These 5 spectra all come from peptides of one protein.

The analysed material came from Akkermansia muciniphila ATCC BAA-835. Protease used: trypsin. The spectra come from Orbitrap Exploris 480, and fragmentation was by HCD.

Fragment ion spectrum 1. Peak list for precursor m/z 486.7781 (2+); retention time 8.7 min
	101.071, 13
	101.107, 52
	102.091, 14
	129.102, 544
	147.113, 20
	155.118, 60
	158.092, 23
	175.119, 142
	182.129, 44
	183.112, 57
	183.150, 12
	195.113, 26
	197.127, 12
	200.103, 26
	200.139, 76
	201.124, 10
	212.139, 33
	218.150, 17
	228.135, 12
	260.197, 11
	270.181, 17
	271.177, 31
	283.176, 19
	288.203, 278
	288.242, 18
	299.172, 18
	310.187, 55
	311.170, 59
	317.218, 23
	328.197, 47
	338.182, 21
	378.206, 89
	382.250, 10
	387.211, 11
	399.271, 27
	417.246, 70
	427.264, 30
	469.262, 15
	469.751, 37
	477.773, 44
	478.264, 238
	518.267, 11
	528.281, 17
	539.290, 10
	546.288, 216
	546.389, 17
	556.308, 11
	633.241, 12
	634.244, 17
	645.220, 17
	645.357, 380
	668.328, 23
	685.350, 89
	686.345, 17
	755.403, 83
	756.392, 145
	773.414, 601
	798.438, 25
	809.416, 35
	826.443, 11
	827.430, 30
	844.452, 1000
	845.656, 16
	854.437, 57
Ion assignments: {"y1 +R": 175.119, "y2 +I": 288.203, "y3 +E": 417.246, "y4 +E": 546.288, "y5 +V": 645.357, "y6 +Q": 773.414, "y6^2+": 387.211, "y7 +A": 844.452, "b2 +KA": 200.139, "b3 +Q": 328.197, "b4 +V": 427.264, "b5 +E": 556.308, "b6 +E": 685.350, "b7 +I": 798.438, "y1-NH3": 158.092, "y2-NH3": 271.177, "y4-H2O": 528.281, "y6-H2O": 755.403, "y6-NH3": 756.392, "y6-H2O^2+": 378.206, "y7-H2O": 826.443, "y7-NH3": 827.430, "b2-H2O": 182.129, "b2-NH3": 183.112, "b3-H2O": 310.187, "b3-NH3": 311.170, "b6-NH3": 668.328, "a1": 101.107, "a4": 399.271, "precursor-H2O^2+": 477.773, "precursor-NH3^2+": 478.264, "int(AQ)": 200.103, "int(QV)": 228.135, "int(AQV)": 299.172, "imm Q": 101.071}
Peptide call: KAQVEEIR
Posterior probability: 99%
Close rivals: -

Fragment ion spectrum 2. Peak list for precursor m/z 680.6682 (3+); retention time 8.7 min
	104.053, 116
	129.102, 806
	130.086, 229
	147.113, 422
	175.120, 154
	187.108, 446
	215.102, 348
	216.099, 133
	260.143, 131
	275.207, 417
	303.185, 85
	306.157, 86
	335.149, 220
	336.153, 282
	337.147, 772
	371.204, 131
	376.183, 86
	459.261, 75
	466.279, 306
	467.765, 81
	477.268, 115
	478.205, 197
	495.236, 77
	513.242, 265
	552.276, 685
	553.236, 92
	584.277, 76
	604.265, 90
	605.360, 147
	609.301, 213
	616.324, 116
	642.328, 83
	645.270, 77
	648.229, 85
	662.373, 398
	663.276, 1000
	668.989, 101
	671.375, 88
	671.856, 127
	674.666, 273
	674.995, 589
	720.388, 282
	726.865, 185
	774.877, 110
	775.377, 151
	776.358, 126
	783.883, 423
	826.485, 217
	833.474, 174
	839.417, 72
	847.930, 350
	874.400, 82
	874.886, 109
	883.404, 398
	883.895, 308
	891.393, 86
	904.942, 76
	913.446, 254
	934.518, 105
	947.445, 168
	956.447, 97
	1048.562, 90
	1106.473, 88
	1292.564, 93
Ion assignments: {"y1 +K": 147.113, "y2 +K": 275.207, "y4 +SD": 477.268, "y5 +K": 605.360, "y5^2+": 303.185, "y6 +D": 720.388, "y7 +L": 833.474, "y8 +T": 934.518, "y8^2+": 467.765, "y9 +N": 1048.562, "y13^2+": 726.865, "y14^2+ +N": 783.883, "y15^2+ +K": 847.930, "y16^2+ +M": 913.446, "y16^3+": 609.301, "y17^3+ +V": 642.328, "b2 +DV": 215.102, "b8": 891.393, "b10 +TN": 1106.473, "b11^2+ +T": 604.265, "b16^2+": 883.404, "b17^2+ +K": 947.445, "y1-H2O": 129.102, "y1-NH3": 130.086, "y14-H2O^2+": 774.877, "y14-NH3^2+": 775.377, "y15-NH3^2+": 839.417, "y16-NH3^2+": 904.942, "b16-H2O^2+": 874.400, "b16-NH3^2+": 874.886, "a2": 187.108, "precursor-H2O^3+": 674.666, "precursor-NH3^3+": 674.995, "int(TN)": 216.099, "int(MK)": 260.143, "imm M": 104.053}
Peptide call: DVMKNSSETNTLDKSDKK
Posterior probability: 99%
Close rivals: -

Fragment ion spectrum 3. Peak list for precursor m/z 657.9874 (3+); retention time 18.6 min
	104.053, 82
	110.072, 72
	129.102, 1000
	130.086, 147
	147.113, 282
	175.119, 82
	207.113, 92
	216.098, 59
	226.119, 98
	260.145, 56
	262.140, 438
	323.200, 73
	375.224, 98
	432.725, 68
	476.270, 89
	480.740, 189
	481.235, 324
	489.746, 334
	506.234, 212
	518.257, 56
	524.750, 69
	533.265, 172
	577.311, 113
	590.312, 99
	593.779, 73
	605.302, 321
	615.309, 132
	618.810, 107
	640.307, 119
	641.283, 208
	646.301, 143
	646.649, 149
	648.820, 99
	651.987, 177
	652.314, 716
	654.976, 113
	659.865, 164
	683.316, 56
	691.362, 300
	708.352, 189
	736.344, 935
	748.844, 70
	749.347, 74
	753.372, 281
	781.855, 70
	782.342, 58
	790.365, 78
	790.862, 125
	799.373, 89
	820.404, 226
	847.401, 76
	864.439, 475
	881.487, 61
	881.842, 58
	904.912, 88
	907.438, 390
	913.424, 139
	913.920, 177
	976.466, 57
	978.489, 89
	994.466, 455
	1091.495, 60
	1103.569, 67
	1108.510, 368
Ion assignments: {"y1 +K": 147.113, "y2 +D": 262.140, "y3 +L": 375.224, "y4 +T": 476.270, "y5 +N": 590.312, "y6 +T": 691.362, "y7 +E": 820.404, "y8 +S": 907.438, "y9 +S": 994.466, "y10 +N": 1108.510, "y11^2+ +K": 618.810, "b4": 506.234, "b5 +V": 605.302, "b6 +M": 736.344, "b7 +K": 864.439, "b7^2+": 432.725, "b8 +N": 978.489, "b8^2+": 489.746, "b9^2+ +S": 533.265, "b13^2+": 748.844, "b14^2+ +T": 799.373, "b16^2+ +LD": 913.424, "y1-H2O": 129.102, "y1-NH3": 130.086, "y9-H2O": 976.466, "y10-NH3": 1091.495, "b8-H2O^2+": 480.740, "b8-NH3^2+": 481.235, "b9-NH3^2+": 524.750, "b12-NH3^2+": 683.316, "b14-H2O^2+": 790.365, "b14-NH3^2+": 790.862, "b16-NH3^2+": 904.912, "a2": 207.113, "a5": 577.311, "a6": 708.352, "precursor-H2O^3+": 651.987, "precursor-NH3^3+": 652.314, "int(TN)": 216.098, "int(MK)": 260.145, "imm M": 104.053, "b13^2+ M+1": 749.347, "b16^2+ M+1": 913.920}
Peptide call: SFRDVMKNSSETNTLDK
Posterior probability: 99%
Close rivals: -

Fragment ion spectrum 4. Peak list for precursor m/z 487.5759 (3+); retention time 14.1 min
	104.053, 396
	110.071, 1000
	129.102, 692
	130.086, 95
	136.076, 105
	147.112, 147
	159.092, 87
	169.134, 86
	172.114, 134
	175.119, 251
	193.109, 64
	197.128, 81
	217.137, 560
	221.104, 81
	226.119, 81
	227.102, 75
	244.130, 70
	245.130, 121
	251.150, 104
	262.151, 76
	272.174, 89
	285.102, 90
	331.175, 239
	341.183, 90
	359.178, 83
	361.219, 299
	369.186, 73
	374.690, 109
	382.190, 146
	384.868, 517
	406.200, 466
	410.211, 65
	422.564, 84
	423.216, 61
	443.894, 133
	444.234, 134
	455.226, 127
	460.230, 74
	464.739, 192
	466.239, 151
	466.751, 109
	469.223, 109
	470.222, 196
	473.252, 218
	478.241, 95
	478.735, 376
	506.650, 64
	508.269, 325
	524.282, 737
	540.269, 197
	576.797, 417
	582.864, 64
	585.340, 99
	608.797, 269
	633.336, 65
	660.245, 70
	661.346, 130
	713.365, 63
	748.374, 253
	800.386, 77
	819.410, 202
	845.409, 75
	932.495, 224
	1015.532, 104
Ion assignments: {"y1 +R": 175.119, "y2 +S": 262.151, "y3 +V": 361.219, "y4 +Y": 524.282, "y5 +H": 661.346, "y5^2+": 331.175, "y6 +S": 748.374, "y6^2+": 374.690, "y7 +A": 819.410, "y7^2+": 410.211, "y8 +L": 932.495, "y8^2+": 466.751, "y9^2+ +M(ox)": 540.269, "y10^2+ +H": 608.797, "y10^3+": 406.200, "y11^3+ +L": 443.894, "b2 +ML": 245.130, "b3 +H": 382.190, "b7": 800.386, "b8^2+ +H": 469.223, "y9-CH4SO": 1015.532, "y9-CH4SO^2+": 508.269, "y10-CH4SO^2+": 576.797, "a2": 217.137, "int(LH)": 251.150, "int(HM(ox))": 285.102, "imm M": 104.053, "imm H": 110.071, "imm Y": 136.076}
Peptide call: MLHM(ox)LASHYVSR
Posterior probability: 99%
Close rivals: -

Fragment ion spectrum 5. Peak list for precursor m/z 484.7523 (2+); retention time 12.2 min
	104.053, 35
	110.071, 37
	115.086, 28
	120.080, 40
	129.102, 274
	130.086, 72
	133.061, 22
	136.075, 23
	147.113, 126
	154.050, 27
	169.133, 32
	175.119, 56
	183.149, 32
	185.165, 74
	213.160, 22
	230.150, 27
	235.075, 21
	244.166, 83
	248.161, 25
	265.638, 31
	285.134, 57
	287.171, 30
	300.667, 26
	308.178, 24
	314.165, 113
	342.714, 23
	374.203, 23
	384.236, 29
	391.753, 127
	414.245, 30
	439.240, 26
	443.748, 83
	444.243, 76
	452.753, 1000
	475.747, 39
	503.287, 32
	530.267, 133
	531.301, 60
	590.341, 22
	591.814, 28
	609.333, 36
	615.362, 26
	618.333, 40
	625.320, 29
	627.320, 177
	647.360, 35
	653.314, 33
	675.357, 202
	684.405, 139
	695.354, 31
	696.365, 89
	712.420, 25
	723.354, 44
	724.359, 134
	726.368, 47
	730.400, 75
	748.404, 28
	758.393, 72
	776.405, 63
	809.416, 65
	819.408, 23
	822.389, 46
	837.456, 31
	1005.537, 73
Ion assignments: {"y1 +K": 147.113, "b4": 384.236, "b5 +F": 531.301, "b6 +S": 618.333, "b7 +G": 675.357, "b8 +M(ox)": 822.389, "y1-H2O": 129.102, "y1-NH3": 130.086, "y2-CH4SO": 230.150, "y3-CH4SO": 287.171, "y4-CH4SO": 374.203, "b6-H2O^2+": 300.667, "b8-CH4SO": 758.393, "a6": 590.341, "a7": 647.360, "precursor-CH4SO^2+": 452.753, "precursor-H2O^2+": 475.747, "imm M": 104.053, "imm F": 120.080}
Peptide call: RGGLFSGM(ox)K
Posterior probability: 99%
Close rivals: -
Probably co-isolated: MKNKIPIPPNGSR, 3+, precursor 484.61. Ions: y1 175.119, y5 530.267, b5 615.362, y6 627.320, b6 712.420, y8 837.456

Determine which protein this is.
Tetratricopeptide repeat protein (Amuc_1443, B2UKZ2).

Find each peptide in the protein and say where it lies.
RGGLFSGMK (67-75), MLHMLASHYVSR (142-153), SFRDVMKNSSETNTLDK (199-215), DVMKNSSETNTLDKSDKK (202-219), KAQVEEIR (293-300).

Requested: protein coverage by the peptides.
Sequence coverage: 50/460 residues, 11%.